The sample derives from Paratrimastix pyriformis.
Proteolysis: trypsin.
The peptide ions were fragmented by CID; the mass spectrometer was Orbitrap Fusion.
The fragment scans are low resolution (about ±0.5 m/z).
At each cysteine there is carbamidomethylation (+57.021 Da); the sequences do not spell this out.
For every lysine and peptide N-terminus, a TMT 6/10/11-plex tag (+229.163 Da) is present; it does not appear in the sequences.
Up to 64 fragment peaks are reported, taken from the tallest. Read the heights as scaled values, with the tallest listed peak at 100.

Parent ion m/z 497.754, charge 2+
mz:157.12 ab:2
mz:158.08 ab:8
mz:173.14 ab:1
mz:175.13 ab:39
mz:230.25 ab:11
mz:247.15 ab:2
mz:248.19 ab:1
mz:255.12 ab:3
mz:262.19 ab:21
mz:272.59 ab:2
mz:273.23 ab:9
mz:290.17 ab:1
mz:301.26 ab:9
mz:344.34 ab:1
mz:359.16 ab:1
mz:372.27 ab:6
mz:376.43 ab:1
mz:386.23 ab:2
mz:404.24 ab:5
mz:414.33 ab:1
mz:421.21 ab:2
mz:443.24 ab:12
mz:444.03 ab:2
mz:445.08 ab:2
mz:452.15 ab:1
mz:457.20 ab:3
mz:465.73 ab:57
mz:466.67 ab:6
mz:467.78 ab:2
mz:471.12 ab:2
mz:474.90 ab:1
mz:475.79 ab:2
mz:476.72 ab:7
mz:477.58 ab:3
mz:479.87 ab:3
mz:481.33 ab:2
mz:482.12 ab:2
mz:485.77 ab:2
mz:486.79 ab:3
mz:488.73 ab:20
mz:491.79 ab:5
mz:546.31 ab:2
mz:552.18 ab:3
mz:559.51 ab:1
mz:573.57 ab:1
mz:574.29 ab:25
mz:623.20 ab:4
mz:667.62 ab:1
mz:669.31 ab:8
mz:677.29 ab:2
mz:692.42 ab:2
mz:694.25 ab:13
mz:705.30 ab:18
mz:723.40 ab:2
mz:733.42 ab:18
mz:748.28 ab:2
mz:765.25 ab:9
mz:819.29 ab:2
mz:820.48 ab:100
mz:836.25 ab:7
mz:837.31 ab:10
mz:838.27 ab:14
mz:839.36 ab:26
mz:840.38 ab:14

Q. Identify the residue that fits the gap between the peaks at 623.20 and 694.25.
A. gap=71.05; residue=alanine (A); residue mass=71.04

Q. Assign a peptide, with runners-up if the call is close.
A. AAAMMDR
Probability correct: 0.99

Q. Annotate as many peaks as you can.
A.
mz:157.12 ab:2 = unassigned
mz:158.08 ab:8 = y(1)-NH3
mz:173.14 ab:1 = unassigned
mz:175.13 ab:39 = y(1)
mz:230.25 ab:11 = unassigned
mz:247.15 ab:2 = unassigned
mz:248.19 ab:1 = unassigned
mz:255.12 ab:3 = unassigned
mz:262.19 ab:21 = unassigned
mz:272.59 ab:2 = unassigned
mz:273.23 ab:9 = a(1)
mz:290.17 ab:1 = unassigned
mz:301.26 ab:9 = b(1)
mz:344.34 ab:1 = unassigned
mz:359.16 ab:1 = unassigned
mz:372.27 ab:6 = b(2)
mz:376.43 ab:1 = unassigned
mz:386.23 ab:2 = unassigned
mz:404.24 ab:5 = y(3)-NH3
mz:414.33 ab:1 = unassigned
mz:421.21 ab:2 = unassigned
mz:443.24 ab:12 = b(3)
mz:444.03 ab:2 = unassigned
mz:445.08 ab:2 = unassigned
mz:452.15 ab:1 = unassigned
mz:457.20 ab:3 = unassigned
mz:465.73 ab:57 = unassigned
mz:466.67 ab:6 = unassigned
mz:467.78 ab:2 = unassigned
mz:471.12 ab:2 = unassigned
mz:474.90 ab:1 = unassigned
mz:475.79 ab:2 = unassigned
mz:476.72 ab:7 = unassigned
mz:477.58 ab:3 = unassigned
mz:479.87 ab:3 = unassigned
mz:481.33 ab:2 = unassigned
mz:482.12 ab:2 = unassigned
mz:485.77 ab:2 = unassigned
mz:486.79 ab:3 = unassigned
mz:488.73 ab:20 = parent-H2O²⁺
mz:491.79 ab:5 = unassigned
mz:546.31 ab:2 = unassigned
mz:552.18 ab:3 = y(4)
mz:559.51 ab:1 = unassigned
mz:573.57 ab:1 = unassigned
mz:574.29 ab:25 = b(4)
mz:623.20 ab:4 = y(5)
mz:667.62 ab:1 = unassigned
mz:669.31 ab:8 = unassigned
mz:677.29 ab:2 = unassigned
mz:692.42 ab:2 = unassigned
mz:694.25 ab:13 = y(6)
mz:705.30 ab:18 = b(5)
mz:723.40 ab:2 = unassigned
mz:733.42 ab:18 = unassigned
mz:748.28 ab:2 = unassigned
mz:765.25 ab:9 = unassigned
mz:819.29 ab:2 = unassigned
mz:820.48 ab:100 = b(6)
mz:836.25 ab:7 = unassigned
mz:837.31 ab:10 = unassigned
mz:838.27 ab:14 = unassigned
mz:839.36 ab:26 = unassigned
mz:840.38 ab:14 = unassigned